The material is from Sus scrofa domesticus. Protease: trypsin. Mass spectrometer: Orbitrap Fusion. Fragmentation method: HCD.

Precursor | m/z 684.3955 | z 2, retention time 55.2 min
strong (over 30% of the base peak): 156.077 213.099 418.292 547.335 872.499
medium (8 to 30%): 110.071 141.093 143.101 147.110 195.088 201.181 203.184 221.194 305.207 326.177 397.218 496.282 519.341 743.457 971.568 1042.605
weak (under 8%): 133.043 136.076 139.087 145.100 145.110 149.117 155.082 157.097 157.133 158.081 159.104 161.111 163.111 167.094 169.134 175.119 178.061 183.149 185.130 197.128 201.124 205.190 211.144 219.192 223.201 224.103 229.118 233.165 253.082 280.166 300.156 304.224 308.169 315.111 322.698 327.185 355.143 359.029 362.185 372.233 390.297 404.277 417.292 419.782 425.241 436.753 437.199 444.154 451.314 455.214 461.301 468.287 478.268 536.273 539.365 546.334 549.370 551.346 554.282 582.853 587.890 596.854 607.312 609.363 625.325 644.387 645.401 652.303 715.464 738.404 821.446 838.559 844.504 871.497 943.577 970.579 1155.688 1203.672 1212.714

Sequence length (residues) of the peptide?
It has 10 residues.

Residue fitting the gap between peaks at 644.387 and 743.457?
Spacing 99.070 -> valine (V), residue mass 99.068.

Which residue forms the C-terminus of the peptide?
Histidine (H)

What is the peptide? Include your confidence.
[iTRAQ8plex]-IEPVEVALGH (confidence 0.99)

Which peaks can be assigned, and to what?
110.071 -> Imm-H, 156.077 -> y1, 169.134 -> int(PV-CO), 195.088 -> y2-H2O, 197.128 -> int(PV), 201.124 -> int(VE-CO), 213.099 -> y2, 229.118 -> int(VE), 300.156 -> int(EVA), 308.169 -> y3-H2O, 326.177 -> y3, 390.297 -> a1, 397.218 -> y4, 418.292 -> b1, 425.241 -> int(PVEV), 455.214 -> int(EPVE), 496.282 -> y5, 519.341 -> a2, 547.335 -> b2, 607.312 -> y6-H2O, 625.325 -> y6, 644.387 -> b3, 715.464 -> a4, 743.457 -> b4, 821.446 -> y8, 844.504 -> a5, 872.499 -> b5, 943.577 -> a6, 971.568 -> b6, 1042.605 -> b7, 1155.688 -> b8, 1212.714 -> b9

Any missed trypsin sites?
Zero.

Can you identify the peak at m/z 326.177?
The peak at m/z 326.177 is the ion y3, which here means the last 3 residues (LGH), charge 1+.

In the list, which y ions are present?
y1, y2, y3, y4, y5, y6 and y8.

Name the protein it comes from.
Titin (A0A8D0P1X1), residues 4447 to 4456 (shared; other genes: 17).